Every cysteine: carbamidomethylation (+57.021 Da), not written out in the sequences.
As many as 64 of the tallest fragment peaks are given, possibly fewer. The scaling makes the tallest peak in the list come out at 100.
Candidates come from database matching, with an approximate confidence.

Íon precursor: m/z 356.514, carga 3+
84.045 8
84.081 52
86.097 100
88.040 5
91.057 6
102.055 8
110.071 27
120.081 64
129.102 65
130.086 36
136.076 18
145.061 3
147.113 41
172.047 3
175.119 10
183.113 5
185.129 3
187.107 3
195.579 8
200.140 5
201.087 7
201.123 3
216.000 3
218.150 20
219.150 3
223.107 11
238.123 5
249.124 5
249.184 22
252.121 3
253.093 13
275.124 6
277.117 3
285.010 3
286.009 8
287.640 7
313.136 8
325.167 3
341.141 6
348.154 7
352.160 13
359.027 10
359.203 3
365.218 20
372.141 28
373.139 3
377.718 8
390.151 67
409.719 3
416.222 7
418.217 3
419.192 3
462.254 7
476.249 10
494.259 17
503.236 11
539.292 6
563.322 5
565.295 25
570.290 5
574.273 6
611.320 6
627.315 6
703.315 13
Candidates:
#1 DHHIAEFAK - 0.99
PTMs: none | Formula: C48H70N14O14 | Share of listed intensity explained: 80% | Protein's organism: Nasonia vitripennis
Fragment assignments:
84.045 8 (E-H2O immonium)
84.081 52 (K-NH3 immonium)
86.097 100 (L/I immonium)
88.040 5 (a1)
91.057 6 (unassigned)
102.055 8 (E immonium)
110.071 27 (H immonium)
120.081 64 (F immonium)
129.102 65 (y1-H2O)
130.086 36 (y1-NH3)
136.076 18 (unassigned)
145.061 3 (unassigned)
147.113 41 (y1)
172.047 3 (unassigned)
175.119 10 (unassigned)
183.113 5 (y3²⁺)
185.129 3 (internal IA)
187.107 3 (unassigned)
195.579 8 (b3²⁺)
200.140 5 (y2-H2O)
201.087 7 (internal AE)
201.123 3 (y2-NH3)
216.000 3 (unassigned)
218.150 20 (y2)
219.150 3 (y2 iso1)
223.107 11 (unassigned)
238.123 5 (unassigned)
249.124 5 (internal EF-CO)
249.184 22 (unassigned)
252.121 3 (b4²⁺)
253.093 13 (b2)
275.124 6 (internal HH)
277.117 3 (internal EF)
285.010 3 (unassigned)
286.009 8 (unassigned)
287.640 7 (b5²⁺)
313.136 8 (unassigned)
325.167 3 (unassigned)
341.141 6 (unassigned)
348.154 7 (internal AEF)
352.160 13 (b6²⁺)
359.027 10 (unassigned)
359.203 3 (unassigned)
365.218 20 (y3)
372.141 28 (b3-H2O)
373.139 3 (unassigned)
377.718 8 (unassigned)
390.151 67 (b3)
409.719 3 (unassigned)
416.222 7 (unassigned)
418.217 3 (unassigned)
419.192 3 (internal AEFA)
462.254 7 (unassigned)
476.249 10 (y4-H2O)
494.259 17 (y4)
503.236 11 (b4)
539.292 6 (unassigned)
563.322 5 (unassigned)
565.295 25 (y5)
570.290 5 (unassigned)
574.273 6 (b5)
611.320 6 (unassigned)
627.315 6 (unassigned)
703.315 13 (b6)

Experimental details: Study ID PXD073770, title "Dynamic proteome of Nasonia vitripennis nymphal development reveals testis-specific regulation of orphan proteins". Organism: Nasonia vitripennis. The peptides come from proteins digested with trypsin. For these measurements the instrument was Q Exactive HF.